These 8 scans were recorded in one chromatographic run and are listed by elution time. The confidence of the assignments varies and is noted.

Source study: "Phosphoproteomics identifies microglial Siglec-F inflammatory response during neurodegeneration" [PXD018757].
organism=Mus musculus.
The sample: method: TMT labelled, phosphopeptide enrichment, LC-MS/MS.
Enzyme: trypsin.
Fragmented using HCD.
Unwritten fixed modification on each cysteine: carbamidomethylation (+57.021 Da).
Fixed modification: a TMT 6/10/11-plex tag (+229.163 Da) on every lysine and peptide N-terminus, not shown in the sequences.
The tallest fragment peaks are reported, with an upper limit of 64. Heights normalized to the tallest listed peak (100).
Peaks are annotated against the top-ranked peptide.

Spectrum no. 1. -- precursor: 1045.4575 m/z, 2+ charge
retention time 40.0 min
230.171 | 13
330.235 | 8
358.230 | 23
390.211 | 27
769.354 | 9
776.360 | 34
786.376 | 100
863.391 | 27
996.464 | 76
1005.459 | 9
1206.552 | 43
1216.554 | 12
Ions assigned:
m/z 390.211: y3
m/z 786.376: y7
m/z 358.230: b1
m/z 776.360: b5
m/z 863.391: b6
m/z 769.354: y7-NH3
m/z 1216.554: y11-H3PO4
m/z 1206.552: b9-H3PO4
m/z 330.235: a1
m/z 996.464: precursor-H3PO4(2+)
m/z 230.171: cleaved tag
Shortlist:
1) QSSEDSPYT(+79.97)PPSDSQR: 85%
Precursor mass error: +7.9 ppm | Share of listed intensity explained: 98% | Precursor neutral mass: 2088.900 Da

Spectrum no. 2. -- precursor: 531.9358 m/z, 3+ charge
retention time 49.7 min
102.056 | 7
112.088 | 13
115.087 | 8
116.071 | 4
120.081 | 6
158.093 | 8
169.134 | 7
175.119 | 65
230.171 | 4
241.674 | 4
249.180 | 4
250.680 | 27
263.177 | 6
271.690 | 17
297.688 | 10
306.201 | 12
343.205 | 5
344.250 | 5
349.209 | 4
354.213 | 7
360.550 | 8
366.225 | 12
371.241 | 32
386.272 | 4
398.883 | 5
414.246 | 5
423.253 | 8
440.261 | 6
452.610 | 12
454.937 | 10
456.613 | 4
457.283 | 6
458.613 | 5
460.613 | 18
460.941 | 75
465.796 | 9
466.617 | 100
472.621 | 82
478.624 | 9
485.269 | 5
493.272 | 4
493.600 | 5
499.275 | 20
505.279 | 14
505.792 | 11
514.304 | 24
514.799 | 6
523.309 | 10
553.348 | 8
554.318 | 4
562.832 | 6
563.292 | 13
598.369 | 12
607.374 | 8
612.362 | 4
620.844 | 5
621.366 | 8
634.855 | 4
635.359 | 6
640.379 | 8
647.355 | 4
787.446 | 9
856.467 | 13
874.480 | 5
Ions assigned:
m/z 175.119: y1
m/z 371.241: y3
m/z 386.272: b1
m/z 271.690: b2(2+)
m/z 158.093: y1-NH3
m/z 354.213: y3-NH3
m/z 440.261: y4-H3PO4
m/z 553.348: y5-H3PO4
m/z 640.379: y6-H3PO4
m/z 787.446: y7-H3PO4
m/z 263.177: b2-NH3(2+)
m/z 306.201: b3-H3PO4(2+)
m/z 423.253: b5-H3PO4(2+)
m/z 563.292: b7-H3PO4(2+)
m/z 499.275: precursor-H3PO4(3+)
m/z 112.088: immonium R-NH3
m/z 120.081: immonium F
m/z 230.171: cleaved tag
Shortlist:
1) RRS(+79.97)FSIS(+79.97)PVR: 99%
Precursor mass error: +4.0 ppm | Share of listed intensity explained: 29% | Precursor neutral mass: 1592.786 Da

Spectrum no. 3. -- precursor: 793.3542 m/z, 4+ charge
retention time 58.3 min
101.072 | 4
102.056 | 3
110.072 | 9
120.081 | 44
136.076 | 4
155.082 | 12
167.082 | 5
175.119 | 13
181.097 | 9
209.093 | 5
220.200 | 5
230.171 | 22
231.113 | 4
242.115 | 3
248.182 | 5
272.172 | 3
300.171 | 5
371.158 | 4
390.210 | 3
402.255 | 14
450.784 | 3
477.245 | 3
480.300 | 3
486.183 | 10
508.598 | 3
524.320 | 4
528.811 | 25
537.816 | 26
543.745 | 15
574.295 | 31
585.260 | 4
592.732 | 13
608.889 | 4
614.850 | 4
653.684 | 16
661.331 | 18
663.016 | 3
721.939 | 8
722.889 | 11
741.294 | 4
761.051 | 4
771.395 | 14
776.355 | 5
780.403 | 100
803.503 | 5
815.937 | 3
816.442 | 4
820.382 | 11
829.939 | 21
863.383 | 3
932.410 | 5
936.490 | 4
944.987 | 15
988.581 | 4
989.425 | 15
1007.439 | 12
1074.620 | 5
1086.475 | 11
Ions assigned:
m/z 175.119: y1
m/z 390.210: y3
m/z 477.245: y4
m/z 574.295: y5
m/z 661.331: y6
m/z 776.355: y7
m/z 863.383: y8
m/z 592.732: y11(2+)
m/z 803.503: b3
m/z 402.255: b3(2+)
m/z 450.784: b4(2+)
m/z 1074.620: b6
m/z 537.816: b6(2+)
m/z 614.850: b8(2+)
m/z 722.889: b10(2+)
m/z 780.403: b11(2+)
m/z 829.939: b12(2+)
m/z 932.410: y9-H3PO4
m/z 989.425: y10-H3PO4
m/z 1086.475: y11-H3PO4
m/z 543.745: y11-H3PO4(2+)
m/z 528.811: b6-H2O(2+)
m/z 771.395: b11-H2O(2+)
m/z 944.987: b14-H3PO4(2+)
m/z 155.082: internal PG
m/z 242.115: internal SPG
m/z 371.158: internal PGTD
m/z 486.183: internal PGTDD
m/z 101.072: immonium Q
m/z 102.056: immonium E
m/z 120.081: immonium F
m/z 230.171: cleaved tag
Shortlist:
1) SKEPSSPGTDDVFT(+79.97)PGS(+79.97)SDSPSSQR: 85%
2) SKEPSSPGTDDVFT(+79.97)PGSS(+79.97)DSPSSQR: 10%
Localization is not certain.
Precursor mass error: -0.6 ppm | Share of listed intensity explained: 77% | Precursor neutral mass: 3169.388 Da

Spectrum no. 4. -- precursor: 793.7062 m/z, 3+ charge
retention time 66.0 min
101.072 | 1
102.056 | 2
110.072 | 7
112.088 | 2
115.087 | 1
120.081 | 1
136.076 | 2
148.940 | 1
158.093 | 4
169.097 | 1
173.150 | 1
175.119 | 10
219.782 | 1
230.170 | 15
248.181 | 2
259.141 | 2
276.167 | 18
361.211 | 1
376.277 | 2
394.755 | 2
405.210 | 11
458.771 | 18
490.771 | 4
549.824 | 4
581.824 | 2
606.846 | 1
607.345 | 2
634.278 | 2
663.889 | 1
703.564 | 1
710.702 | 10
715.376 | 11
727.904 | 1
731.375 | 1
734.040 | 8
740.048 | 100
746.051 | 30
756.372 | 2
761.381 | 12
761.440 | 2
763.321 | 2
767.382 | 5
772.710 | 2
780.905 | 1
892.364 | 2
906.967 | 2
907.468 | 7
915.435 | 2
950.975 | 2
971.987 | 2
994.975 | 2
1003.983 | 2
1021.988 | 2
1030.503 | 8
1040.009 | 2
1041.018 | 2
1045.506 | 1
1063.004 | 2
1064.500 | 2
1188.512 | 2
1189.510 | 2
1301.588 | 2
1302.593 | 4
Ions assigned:
m/z 175.119: y1
m/z 276.167: y2
m/z 405.210: y3
m/z 634.278: y5
m/z 763.321: y6
m/z 892.364: y7
m/z 361.211: b1
m/z 490.771: b4(2+)
m/z 158.093: y1-NH3
m/z 259.141: y2-NH3
m/z 1188.512: y10-H3PO4
m/z 1301.588: y11-H3PO4
m/z 581.824: b6-H3PO4(2+)
m/z 102.056: immonium E
m/z 112.088: immonium R-NH3
m/z 230.170: cleaved tag
m/z 1189.510: y10-H3PO4+i
Shortlist:
1) MM(+15.99)KDIS(+79.97)NLEENDETR: 90%
2) M(+15.99)MKDIS(+79.97)NLEENDETR: 10%
Localization is not certain.
Precursor mass error: +2.8 ppm | Share of listed intensity explained: 23% | Precursor neutral mass: 2378.097 Da

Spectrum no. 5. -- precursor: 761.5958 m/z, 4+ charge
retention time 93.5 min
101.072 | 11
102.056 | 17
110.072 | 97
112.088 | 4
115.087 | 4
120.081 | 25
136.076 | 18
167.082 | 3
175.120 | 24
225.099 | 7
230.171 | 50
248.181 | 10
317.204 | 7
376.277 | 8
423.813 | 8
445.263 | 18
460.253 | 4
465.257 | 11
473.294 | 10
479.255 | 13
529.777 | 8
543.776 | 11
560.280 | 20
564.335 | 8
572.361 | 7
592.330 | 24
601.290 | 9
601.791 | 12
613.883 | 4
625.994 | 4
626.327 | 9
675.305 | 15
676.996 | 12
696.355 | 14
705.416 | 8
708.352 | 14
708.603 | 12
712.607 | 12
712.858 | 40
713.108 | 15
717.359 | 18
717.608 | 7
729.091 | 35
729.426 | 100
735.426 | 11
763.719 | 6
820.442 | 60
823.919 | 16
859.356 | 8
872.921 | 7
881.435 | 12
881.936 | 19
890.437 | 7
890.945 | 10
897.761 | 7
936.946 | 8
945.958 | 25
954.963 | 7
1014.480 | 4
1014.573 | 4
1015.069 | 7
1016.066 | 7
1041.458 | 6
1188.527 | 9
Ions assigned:
m/z 175.120: y1
m/z 560.280: y4
m/z 675.305: y5
m/z 317.204: b1
m/z 445.263: b2
m/z 592.330: b3
m/z 705.416: b4
m/z 820.442: b5
m/z 479.255: b6(2+)
m/z 543.776: b7(2+)
m/z 601.290: b8(2+)
m/z 696.355: b13(3+)
m/z 859.356: y7-H3PO4
m/z 564.335: a3
m/z 101.072: immonium Q
m/z 102.056: immonium E
m/z 110.072: immonium H
m/z 112.088: immonium R-NH3
m/z 120.081: immonium F
m/z 230.171: cleaved tag
m/z 601.791: b8(2+)+i
Shortlist:
1) SQFLDHEDTKFS(+79.97)LS(+79.97)DDQQER: 75%
2) SQFLDHEDT(+79.97)KFSLS(+79.97)DDQQER: 20%
Localization is not certain.
Precursor neutral mass: 3042.354 Da

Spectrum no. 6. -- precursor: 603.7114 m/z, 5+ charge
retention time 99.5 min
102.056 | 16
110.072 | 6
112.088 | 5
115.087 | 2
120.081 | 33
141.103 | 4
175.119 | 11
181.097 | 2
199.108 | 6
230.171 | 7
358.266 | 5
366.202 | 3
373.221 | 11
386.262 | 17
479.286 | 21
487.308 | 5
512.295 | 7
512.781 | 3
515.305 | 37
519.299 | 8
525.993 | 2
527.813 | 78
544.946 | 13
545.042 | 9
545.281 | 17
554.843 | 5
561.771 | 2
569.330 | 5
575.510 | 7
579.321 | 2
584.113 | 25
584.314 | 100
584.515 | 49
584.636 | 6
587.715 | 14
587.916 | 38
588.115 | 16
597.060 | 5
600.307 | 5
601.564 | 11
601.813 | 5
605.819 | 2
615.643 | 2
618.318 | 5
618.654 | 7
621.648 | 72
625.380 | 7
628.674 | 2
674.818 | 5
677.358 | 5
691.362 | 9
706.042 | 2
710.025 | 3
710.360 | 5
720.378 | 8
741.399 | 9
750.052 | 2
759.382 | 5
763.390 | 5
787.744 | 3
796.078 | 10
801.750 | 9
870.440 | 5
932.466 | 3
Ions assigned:
m/z 175.119: y1
m/z 373.221: y3
m/z 479.286: y8(2+)
m/z 527.813: y9(2+)
m/z 618.318: y10(2+)
m/z 386.262: b2
m/z 515.305: b3
m/z 741.399: b5
m/z 870.440: b6
m/z 544.946: b12(3+)
m/z 512.295: y4-NH3
m/z 625.380: y5-NH3
m/z 519.299: y9-NH3(2+)
m/z 569.330: y10-H3PO4(2+)
m/z 358.266: a2
m/z 487.308: a3
m/z 584.113: precursor-H3PO4(5+)
m/z 600.307: precursor-NH3(5+)
m/z 102.056: immonium E
m/z 112.088: immonium R-NH3
m/z 120.081: immonium F
m/z 230.171: cleaved tag
m/z 545.281: b12(3+)+i
Shortlist:
1) GVEPEEFDRTSRFT(+79.97)PPAFIRPTR: 80%
Precursor neutral mass: 3013.521 Da

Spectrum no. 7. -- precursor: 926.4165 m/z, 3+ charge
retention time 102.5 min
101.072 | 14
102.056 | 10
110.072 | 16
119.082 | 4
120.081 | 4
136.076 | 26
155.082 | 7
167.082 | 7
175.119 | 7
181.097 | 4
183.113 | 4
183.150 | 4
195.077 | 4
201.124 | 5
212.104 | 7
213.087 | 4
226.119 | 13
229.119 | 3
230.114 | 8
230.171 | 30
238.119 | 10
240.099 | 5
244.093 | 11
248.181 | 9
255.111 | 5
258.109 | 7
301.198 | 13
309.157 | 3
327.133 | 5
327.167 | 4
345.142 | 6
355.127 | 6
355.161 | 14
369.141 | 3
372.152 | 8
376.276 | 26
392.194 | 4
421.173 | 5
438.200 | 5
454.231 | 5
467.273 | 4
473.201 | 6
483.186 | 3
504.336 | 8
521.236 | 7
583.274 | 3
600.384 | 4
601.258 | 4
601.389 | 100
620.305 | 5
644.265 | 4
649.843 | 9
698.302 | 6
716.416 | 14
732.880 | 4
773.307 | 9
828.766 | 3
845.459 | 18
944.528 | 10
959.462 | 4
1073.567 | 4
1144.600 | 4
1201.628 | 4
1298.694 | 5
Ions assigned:
m/z 376.276: y1
m/z 845.459: y6
m/z 1073.567: y8
m/z 1144.600: y9
m/z 473.201: b1
m/z 392.194: b4(2+)
m/z 644.265: b8(2+)
m/z 355.161: b3-NH3(2+)
m/z 773.307: b11-NH3(2+)
m/z 212.104: internal SAA-H2O
m/z 230.114: internal SAA
m/z 110.072: immonium H
m/z 136.076: immonium Y
m/z 230.171: cleaved tag
Shortlist:
1) Y(+79.97)RPGY(+79.97)SSSSTSAAMPHSSSAK: 20%
2) Y(+79.97)RPGYS(+79.97)SSSTSAAMPHSSSAK: 15%
3) Y(+79.97)RPGYSS(+79.97)SSTSAAMPHSSSAK: 10%
4) Y(+79.97)RPGYSSSSTS(+79.97)AAMPHSSSAK: 10%
Localization is not certain.
Precursor neutral mass: 2776.228 Da

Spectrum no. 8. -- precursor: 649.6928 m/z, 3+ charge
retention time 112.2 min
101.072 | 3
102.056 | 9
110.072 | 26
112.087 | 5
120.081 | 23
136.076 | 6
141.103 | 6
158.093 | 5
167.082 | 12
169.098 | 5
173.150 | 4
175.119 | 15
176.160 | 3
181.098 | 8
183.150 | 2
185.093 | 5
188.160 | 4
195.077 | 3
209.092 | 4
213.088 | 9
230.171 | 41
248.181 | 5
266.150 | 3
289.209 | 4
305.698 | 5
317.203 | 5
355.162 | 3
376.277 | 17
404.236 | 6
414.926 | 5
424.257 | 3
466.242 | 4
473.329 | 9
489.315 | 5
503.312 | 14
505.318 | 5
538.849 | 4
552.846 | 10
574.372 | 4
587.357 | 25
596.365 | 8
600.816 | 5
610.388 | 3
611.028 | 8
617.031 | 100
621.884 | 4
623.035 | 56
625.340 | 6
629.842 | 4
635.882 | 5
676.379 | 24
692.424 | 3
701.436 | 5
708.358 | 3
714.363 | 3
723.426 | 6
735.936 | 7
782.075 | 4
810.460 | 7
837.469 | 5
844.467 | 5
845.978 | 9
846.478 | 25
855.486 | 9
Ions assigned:
m/z 175.119: y1
m/z 466.242: y4
m/z 676.379: y6
m/z 317.203: b1
m/z 404.236: b2
m/z 503.312: b5(2+)
m/z 552.846: b6(2+)
m/z 158.093: y1-NH3
m/z 844.467: y8-H3PO4
m/z 723.426: y11-H3PO4(2+)
m/z 587.357: b7-H3PO4(2+)
m/z 635.882: b8-H3PO4(2+)
m/z 692.424: b9-H3PO4(2+)
m/z 735.936: b10-H3PO4(2+)
m/z 289.209: a1
m/z 617.031: precursor-H3PO4(3+)
m/z 167.082: internal SP-H2O
m/z 185.093: internal SP
m/z 112.087: immonium R-NH3
m/z 120.081: immonium F
m/z 230.171: cleaved tag
Shortlist:
1) SSPFKVS(+79.97)PLSFGR: 99%
Precursor mass error: +6.8 ppm | Share of listed intensity explained: 50% | Precursor neutral mass: 1946.057 Da